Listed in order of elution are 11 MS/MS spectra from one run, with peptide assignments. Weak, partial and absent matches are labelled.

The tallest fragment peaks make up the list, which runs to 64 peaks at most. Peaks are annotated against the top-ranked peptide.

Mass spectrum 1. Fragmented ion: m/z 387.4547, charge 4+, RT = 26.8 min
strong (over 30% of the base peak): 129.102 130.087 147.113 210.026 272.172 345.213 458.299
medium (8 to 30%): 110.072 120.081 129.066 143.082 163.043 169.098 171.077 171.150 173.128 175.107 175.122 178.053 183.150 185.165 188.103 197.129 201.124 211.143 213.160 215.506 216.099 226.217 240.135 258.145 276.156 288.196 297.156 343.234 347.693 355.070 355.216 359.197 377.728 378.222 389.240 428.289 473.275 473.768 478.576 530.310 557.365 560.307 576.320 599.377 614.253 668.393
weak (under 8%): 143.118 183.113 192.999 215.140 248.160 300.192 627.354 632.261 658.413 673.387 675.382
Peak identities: 147.113: y1, 276.156: y2, 389.240: y3, 599.377: y5, 300.192: y5^2+, 478.576: y11^3+, 129.102: y1-18, 130.087: y1-17, 258.145: y2-18, 343.234: a3
ID: LKEC[+71.0371]C[+57.0215]DKPLLEK (35%) / something else (65%)
Precursor neutral mass: 1545.790 Da

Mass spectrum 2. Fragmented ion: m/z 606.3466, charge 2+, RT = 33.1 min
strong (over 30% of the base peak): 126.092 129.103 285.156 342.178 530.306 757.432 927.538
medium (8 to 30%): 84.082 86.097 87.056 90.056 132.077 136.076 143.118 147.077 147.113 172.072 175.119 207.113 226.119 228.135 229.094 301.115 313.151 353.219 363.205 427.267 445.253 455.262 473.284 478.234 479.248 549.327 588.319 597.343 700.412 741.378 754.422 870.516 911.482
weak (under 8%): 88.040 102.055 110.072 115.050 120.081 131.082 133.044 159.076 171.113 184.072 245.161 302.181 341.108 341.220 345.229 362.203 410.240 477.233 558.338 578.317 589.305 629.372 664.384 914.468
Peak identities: 147.113: y1, 870.516: y10, 927.538: y11, 228.135: b3, 285.156: b4, 342.178: b5, 129.103: y1-18, 597.343: prec-18^2+, 172.072: int. GGG, 229.094: int. GGGG, 84.082: immonium K-17
ID: AGVGGGGKAGGAKPK (30%) / PIMIAGGLGNIR (20%) / something else (50%)
More than one sequence is compatible with the scan.
Precursor neutral mass: 1210.679 Da

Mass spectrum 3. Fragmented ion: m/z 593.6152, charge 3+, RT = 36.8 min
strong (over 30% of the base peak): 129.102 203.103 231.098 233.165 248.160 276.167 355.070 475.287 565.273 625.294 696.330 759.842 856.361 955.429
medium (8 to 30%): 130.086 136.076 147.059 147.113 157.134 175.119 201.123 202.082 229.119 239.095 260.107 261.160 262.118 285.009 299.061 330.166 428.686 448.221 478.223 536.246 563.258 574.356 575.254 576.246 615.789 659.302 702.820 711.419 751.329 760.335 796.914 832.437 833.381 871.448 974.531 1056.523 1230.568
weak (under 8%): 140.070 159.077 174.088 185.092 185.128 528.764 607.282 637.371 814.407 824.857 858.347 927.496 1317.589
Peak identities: 147.113: y1, 248.160: y2, 475.287: y5, 574.356: y6, 711.419: y7, 871.448: y8, 1056.523: y10, 528.764: y10^2+, 1230.568: y11, 615.789: y11^2+, 1317.589: y12, 659.302: y12^2+, 702.820: y13^2+, 759.842: y14^2+, 833.381: y15^2+, 261.160: b2, 129.102: y1-18, 130.086: y1-17, 201.123: y4-17^2+, 607.282: y11-17^2+, 751.329: y14-17^2+, 824.857: y15-17^2+, 233.165: a2
ID: LFNSSC[+71.0371]GQC[+57.0215]HVGGITK (90%)
Calculated monoisotopic mass: 1777.8240 Da | Protein match: Photosystem II extrinsic protein V (psbV, D1J771) | Precursor neutral mass: 1777.824 Da

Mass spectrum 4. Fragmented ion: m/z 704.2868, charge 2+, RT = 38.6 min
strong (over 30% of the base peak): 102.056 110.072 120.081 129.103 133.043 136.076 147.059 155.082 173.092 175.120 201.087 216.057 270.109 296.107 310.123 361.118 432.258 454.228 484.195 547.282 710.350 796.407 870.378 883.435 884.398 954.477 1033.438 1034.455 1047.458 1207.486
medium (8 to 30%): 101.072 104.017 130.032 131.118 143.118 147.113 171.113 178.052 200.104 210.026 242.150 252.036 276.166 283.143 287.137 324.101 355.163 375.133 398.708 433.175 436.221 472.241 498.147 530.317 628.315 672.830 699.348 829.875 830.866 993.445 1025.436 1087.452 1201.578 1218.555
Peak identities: 175.120: y1, 276.166: y2, 432.258: y4, 547.282: y5, 710.350: y6, 884.398: y7, 1047.458: y8, 1207.486: y9, 201.087: b2, 361.118: b3, 173.092: a2, 498.147: int. C[+57.0215]YC[+71.0371], 102.056: immonium E, 133.043: immonium C(cam), 136.076: immonium Y
ID: AEC[+57.0215]YC[+71.0371]YDGVTR (90%)
Calculated monoisotopic mass: 1406.5595 Da | Protein match: Eukaryotic translation initiation factor 4C (EIF1, D7FLZ6) | Precursor neutral mass: 1406.559 Da

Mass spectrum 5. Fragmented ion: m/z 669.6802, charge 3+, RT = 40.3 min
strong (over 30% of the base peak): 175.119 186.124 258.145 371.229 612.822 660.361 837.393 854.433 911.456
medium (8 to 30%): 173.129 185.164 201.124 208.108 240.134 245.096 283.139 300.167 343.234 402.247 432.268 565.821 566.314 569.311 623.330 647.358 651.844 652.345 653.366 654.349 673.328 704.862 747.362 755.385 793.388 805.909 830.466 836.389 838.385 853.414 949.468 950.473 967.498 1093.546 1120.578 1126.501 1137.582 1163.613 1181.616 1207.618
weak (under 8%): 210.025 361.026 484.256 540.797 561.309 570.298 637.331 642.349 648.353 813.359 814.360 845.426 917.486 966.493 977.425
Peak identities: 175.119: y1, 402.247: y3, 565.821: y10^2+, 623.330: y11^2+, 704.862: y12^2+, 755.385: y13^2+, 805.909: y14^2+, 854.433: y15^2+, 911.456: y16^2+, 186.124: b2, 300.167: b3, 845.426: y15-18^2+, 966.493: y17-18^2+, 283.139: b3-17
ID: GKNPTTYDSLSIRGN[+0.9840]NIR (95%)
Calculated monoisotopic mass: 2006.0181 Da | Protein match: Small nuclear ribonucleoprotein Sm D1 (SmD1, D7FT15) | Precursor neutral mass: 2006.019 Da

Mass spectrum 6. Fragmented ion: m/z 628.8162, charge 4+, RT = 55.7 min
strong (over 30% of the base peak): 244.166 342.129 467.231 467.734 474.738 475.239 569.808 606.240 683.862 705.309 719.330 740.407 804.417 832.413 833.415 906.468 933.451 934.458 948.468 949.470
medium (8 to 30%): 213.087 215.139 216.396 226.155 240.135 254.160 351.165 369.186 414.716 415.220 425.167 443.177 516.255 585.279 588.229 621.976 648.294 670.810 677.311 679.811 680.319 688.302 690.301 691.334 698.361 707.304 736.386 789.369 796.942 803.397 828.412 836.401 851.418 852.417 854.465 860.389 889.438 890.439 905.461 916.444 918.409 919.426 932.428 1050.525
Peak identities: 698.361: y6, 569.808: y10^2+, 683.862: y12^2+, 740.407: y13^2+, 796.942: y14^2+, 854.465: y15^2+, 1050.525: b20^2+, 240.135: b3-18
ID: GTVEVDGM[+15.9949]DLILDGQRVPTSHTR (90%)
Calculated monoisotopic mass: 2511.2388 Da | Protein match: Glyceraldehyde-3-phosphate dehydrogenase (GAP, D7FSU9) | Precursor neutral mass: 2511.236 Da

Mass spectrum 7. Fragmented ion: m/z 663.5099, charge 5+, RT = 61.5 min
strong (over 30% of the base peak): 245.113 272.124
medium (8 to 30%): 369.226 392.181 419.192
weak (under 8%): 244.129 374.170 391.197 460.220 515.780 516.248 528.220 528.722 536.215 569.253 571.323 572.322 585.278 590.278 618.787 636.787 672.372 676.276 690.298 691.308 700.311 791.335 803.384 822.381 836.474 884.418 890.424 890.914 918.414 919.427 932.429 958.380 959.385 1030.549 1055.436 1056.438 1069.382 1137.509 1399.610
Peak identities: 369.226: y3, 884.418: y16^2+, 618.787: b12^2+, 1399.610: b13, 700.311: b13^2+, 822.381: b15^2+, 691.308: b13-18^2+
ID: VPASVHAC[+71.0371]GLDDYFPADKIHSGESDFDPPR (30%) / something else (70%)
Precursor neutral mass: 3312.513 Da

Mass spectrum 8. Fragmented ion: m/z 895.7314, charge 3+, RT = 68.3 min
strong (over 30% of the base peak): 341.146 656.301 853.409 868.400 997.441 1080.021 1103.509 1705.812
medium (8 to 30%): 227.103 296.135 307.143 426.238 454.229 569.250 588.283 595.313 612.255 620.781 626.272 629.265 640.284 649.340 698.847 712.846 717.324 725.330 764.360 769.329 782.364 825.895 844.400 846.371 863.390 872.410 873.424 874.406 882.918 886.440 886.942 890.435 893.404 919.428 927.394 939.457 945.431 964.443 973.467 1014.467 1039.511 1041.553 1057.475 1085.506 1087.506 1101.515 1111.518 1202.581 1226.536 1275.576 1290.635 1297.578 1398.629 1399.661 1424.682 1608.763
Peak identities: 588.283: y4, 717.324: y5, 846.371: y6, 945.431: y7, 1103.509: y9, 1202.581: y10, 649.340: b5, 764.360: b6, 927.394: b7, 1039.511: y9-64, 1085.506: y9-18
ID: IKFMEDM[+31.9898]PDNTEVGTVEEFM[+15.9949]FK (40%) / something else (60%)
Precursor neutral mass: 2684.172 Da

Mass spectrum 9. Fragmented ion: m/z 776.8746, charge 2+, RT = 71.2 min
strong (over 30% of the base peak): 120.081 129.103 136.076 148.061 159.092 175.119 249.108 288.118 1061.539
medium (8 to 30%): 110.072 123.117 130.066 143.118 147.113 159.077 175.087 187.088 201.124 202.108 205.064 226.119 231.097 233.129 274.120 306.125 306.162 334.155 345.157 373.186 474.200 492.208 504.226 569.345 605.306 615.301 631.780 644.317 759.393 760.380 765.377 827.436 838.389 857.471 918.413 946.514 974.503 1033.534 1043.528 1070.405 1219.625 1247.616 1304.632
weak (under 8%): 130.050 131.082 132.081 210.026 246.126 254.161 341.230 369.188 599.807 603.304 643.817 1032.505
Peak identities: 148.061: y1, 249.108: y2, 492.208: y4, 341.230: b3, 569.345: b5, 827.436: b8, 974.503: b9, 1061.539: b10, 1247.616: b11, 1304.632: b12, 130.050: y1-18, 231.097: y2-18, 288.118: y3-18, 474.200: y4-18, 1043.528: b10-18, 615.301: b11-18^2+, 643.817: b12-18^2+, 946.514: a9, 1219.625: a11, 131.082: int. GT-28, 159.077: int. GT, 246.126: int. SW-28, 274.120: int. SW, 345.157: int. WGT, 120.081: immonium F, 159.092: immonium W, 644.317: b12-18^2+ 13C
ID: ALRLDSGNFSWGTE (99%)
Calculated monoisotopic mass: 1551.7318 Da | Protein match: 40S ribosomal protein S8 (Esi_0108_0022, D7FHG3) | Precursor neutral mass: 1551.735 Da

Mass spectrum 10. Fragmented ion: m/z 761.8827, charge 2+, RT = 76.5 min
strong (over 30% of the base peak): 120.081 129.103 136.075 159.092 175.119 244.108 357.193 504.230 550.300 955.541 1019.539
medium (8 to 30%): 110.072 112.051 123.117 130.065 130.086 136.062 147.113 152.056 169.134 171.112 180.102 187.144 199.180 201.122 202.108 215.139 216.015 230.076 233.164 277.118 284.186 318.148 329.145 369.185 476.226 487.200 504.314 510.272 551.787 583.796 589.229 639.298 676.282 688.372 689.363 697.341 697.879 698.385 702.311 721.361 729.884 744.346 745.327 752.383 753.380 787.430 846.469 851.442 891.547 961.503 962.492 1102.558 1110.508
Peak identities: 175.119: y1, 639.298: y5, 752.383: y6, 851.442: y7, 1019.539: y9, 510.272: y9^2+, 583.796: y10^2+, 244.108: b2, 357.193: b3, 504.230: b4, 729.884: prec-64^2+, 753.380: prec-17^2+, 318.148: int. GIM[+15.9949], 159.092: immonium W
ID: WGIM[+15.9949]PAVLLM[+31.9898]GMR (65%) / WGIM[+15.9949]PAVLLMGM[+31.9898]R (20%)
Same sequence; the site is what is uncertain.
Protein match: Uncharacterized protein (Esi_0179_0016, D7FNC9) | Precursor neutral mass: 1521.751 Da

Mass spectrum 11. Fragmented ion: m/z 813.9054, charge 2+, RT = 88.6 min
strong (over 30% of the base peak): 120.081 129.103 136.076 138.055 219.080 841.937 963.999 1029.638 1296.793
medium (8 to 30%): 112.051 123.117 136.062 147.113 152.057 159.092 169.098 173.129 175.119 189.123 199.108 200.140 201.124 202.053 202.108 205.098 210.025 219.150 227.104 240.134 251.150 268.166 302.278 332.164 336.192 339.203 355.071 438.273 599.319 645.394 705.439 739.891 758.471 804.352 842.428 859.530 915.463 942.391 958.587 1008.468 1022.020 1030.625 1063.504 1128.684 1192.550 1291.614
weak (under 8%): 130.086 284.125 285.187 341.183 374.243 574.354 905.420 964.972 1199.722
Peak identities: 189.123: y2, 336.192: y3, 251.150: b2, 1063.504: b10, 1192.550: b11, 1291.614: b12, 120.081: immonium F
ID: HLPVIDDDTGEVFGL (85%) / something else (15%)
Calculated monoisotopic mass: 1625.7937 Da | Protein match: CBS domain-containing protein (Esi_0327_0031, D7FXG6) | Precursor neutral mass: 1625.796 Da

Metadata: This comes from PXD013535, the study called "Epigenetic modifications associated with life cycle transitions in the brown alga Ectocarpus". Sample organism: Ectocarpus siliculosus. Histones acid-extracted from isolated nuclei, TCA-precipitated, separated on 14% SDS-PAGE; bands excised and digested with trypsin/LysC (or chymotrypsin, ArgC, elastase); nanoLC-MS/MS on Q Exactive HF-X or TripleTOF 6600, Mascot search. The sample: strain: Ec32; material: histones from isolated nuclei; extract: acid-extracted histones, SDS-PAGE gel band, protease digest. Protein digestion was performed with trypsin. Instrument and fragmentation method: Q Exactive HF-X, HCD.